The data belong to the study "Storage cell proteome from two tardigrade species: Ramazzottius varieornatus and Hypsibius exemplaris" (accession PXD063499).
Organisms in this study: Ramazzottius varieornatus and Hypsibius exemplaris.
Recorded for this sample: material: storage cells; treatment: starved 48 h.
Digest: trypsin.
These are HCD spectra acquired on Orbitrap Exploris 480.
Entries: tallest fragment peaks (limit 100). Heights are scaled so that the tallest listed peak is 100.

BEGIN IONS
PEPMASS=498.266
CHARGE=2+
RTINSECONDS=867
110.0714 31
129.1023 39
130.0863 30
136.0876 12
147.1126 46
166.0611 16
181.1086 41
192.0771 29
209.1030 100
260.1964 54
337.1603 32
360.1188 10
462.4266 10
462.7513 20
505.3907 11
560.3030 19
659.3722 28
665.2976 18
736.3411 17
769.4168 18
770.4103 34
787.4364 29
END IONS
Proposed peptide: AHQVGQDIK
Posterior probability: 99%
Alternative assignments: none found
Theoretical neutral mass: 994.5196 Da
Bond coverage: 6 of 8
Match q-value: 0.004
Protein match: LEA5 (RvY_18026-1, A0A1D1W653)
Species: Ramazzottius varieornatus
Observed mass: 994.517 Da
Annotation: 110.0714 imm(H), 129.1023 y1-H2O, 130.0863 y1-NH3, 147.1126 y1, 181.1086 a2, 209.1030 b2, 260.1964 y2, 337.1603 b3, 462.7513 y8^2, 560.3030 y5, 659.3722 y6, 736.3411 b7, 769.4168 y7-H2O, 770.4103 y7-NH3, 787.4364 y7